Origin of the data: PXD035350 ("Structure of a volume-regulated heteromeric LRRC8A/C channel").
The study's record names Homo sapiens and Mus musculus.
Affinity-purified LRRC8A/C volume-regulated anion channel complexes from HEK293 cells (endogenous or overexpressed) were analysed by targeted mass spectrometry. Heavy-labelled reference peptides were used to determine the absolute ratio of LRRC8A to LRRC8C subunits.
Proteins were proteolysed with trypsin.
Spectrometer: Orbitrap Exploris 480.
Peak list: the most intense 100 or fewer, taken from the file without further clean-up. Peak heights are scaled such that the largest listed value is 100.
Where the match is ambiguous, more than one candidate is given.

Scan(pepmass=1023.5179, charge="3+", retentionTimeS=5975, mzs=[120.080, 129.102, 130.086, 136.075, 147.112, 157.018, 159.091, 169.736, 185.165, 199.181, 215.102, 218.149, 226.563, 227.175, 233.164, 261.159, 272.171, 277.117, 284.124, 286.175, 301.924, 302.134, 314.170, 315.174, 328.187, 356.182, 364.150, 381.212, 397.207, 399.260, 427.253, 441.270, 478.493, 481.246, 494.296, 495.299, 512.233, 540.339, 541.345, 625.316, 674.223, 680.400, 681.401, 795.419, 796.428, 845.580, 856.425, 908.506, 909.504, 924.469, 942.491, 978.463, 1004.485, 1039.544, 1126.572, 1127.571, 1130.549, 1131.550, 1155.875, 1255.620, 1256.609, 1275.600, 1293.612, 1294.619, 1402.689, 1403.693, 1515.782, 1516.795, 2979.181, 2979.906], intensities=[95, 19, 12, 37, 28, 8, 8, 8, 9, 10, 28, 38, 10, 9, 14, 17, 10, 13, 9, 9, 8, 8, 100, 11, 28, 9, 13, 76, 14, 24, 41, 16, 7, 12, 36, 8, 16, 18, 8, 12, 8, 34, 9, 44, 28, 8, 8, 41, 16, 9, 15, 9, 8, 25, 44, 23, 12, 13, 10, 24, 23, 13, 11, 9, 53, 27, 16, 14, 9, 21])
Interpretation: VDVIISEWMGYFLLFESMLDSVLYAK, 0.99
Modified residues: none
Elemental formula: C146H218N28O40S2
Matched intensity: 85%
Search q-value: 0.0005
Residues whose order the peaks leave open: V1-D2, S6-W8, M9-G10, F12-L13, S21-V22
Fragment annotation: {"120.080": "immonium F", "129.102": "y1-H2O", "130.086": "y1-NH3", "136.075": "immonium Y", "147.112": "y1", "159.091": "immonium W", "199.181": "int II-CO", "215.102": "b2", "218.149": "y2", "227.175": "int II", "233.164": "int FL-CO", "261.159": "int FL", "277.117": "int FE", "284.124": "int DSV-H2O", "286.175": "a3", "302.134": "int DSV", "314.170": "b3", "315.174": "b3 isotope", "328.187": "int DVI", "364.150": "int FES", "381.212": "y3", "399.260": "a4", "427.253": "b4", "441.270": "int DVII", "481.246": "int GYFL", "494.296": "y4", "495.299": "y4 isotope", "540.339": "b5", "541.345": "b5 isotope", "680.400": "y6", "681.401": "y6 isotope", "795.419": "y7", "796.428": "y7 isotope", "908.506": "y8", "909.504": "y8 isotope", "942.491": "b8", "1039.544": "y9", "1126.572": "y10", "1127.571": "y10 isotope", "1130.549": "b10", "1131.550": "b10 isotope", "1255.620": "y11", "1275.600": "b11-H2O", "1293.612": "b11", "1294.619": "b11 isotope", "1402.689": "y12", "1403.693": "y12 isotope", "1515.782": "y13", "1516.795": "y13 isotope"}